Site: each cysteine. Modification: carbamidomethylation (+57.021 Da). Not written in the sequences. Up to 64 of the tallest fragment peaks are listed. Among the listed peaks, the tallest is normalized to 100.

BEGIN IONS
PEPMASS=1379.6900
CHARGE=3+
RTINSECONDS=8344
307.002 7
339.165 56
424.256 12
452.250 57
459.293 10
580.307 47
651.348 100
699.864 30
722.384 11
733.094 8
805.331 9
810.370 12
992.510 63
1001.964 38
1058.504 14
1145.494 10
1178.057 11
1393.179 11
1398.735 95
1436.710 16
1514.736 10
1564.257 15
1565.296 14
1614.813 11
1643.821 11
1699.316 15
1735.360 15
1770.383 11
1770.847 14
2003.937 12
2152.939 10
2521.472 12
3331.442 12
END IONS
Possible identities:
1) QNLLQAAGNVGQASGELLQQIGESDTDPHFQDALMQLAK via the M+1 peak [0.50]
Interpreted peaks: 459.293 is y4, 651.348 is y11(2+), 1398.735 is y12, 699.864 is y12(2+), 1614.813 is y14, 1001.964 is y18(2+), 1058.504 is y19(2+), 1564.257 is y29(2+), 1699.316 is y32(2+), 1770.383 is y34(2+), 1178.057 is y21-NH3(2+), 339.165 is b3-NH3, 452.250 is b4-NH3, 580.307 is b5-NH3, 722.384 is b7-NH3, 992.510 is b10-NH3

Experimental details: Source organism: Homo sapiens. Recorded for this sample: material: cord blood-derived erythroid cells; fraction: SCX fraction 4; method: Q Exactive, label-free. Protease: trypsin. For these spectra the fragmentation method was HCD.